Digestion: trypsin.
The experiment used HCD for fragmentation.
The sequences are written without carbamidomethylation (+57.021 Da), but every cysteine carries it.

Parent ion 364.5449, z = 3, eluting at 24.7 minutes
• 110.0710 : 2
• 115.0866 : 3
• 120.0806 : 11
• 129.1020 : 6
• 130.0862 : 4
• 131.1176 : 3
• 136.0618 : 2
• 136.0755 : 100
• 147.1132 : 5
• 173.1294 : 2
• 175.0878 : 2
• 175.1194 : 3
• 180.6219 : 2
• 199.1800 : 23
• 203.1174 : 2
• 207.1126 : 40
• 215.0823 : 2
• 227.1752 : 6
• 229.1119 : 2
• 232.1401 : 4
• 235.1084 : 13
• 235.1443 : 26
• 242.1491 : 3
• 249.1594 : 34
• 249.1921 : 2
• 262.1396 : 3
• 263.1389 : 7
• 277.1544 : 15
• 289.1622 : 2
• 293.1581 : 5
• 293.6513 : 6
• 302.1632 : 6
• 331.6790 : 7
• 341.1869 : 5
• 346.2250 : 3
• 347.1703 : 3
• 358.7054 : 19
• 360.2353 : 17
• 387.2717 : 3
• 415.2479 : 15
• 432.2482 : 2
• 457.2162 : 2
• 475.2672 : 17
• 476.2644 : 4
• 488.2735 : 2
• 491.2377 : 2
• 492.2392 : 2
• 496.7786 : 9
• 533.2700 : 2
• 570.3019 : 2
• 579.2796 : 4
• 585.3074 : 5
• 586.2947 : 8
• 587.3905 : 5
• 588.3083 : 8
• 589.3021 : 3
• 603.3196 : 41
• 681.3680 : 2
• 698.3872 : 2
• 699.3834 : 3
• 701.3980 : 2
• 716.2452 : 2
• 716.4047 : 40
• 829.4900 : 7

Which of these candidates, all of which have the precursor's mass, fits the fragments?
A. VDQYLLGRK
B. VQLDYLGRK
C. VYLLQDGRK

Answer: C

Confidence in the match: near certain, 99%
Assignments: 136.0755 = immonium Y; 603.3196 = y5+; 716.4047 = y6+; 249.1594 = internal-YL-CO; 235.1443 = a2+; 199.1800 = internal-LL-CO; 358.7054 = y6++; 360.2353 = y3+; 475.2672 = y4+; 277.1544 = internal-YL; 415.2479 = y7++; 496.7786 = y8++; 586.2947 = y5-NH3+; 263.1389 = b2+; 829.4900 = y7+; 129.1020 = y1-H2O+; 293.6513 = y5-NH3++; 227.1752 = internal-LL; 302.1632 = y5++; 293.1581 = y5-H2O++; 585.3074 = y5-H2O+; 147.1132 = y1+; 130.0862 = y1-NH3+; 699.3834 = y6-NH3+; 242.1491 = internal-LQ; 457.2162 = internal-QDGR; 698.3872 = y6-H2O+; 180.6219 = y3++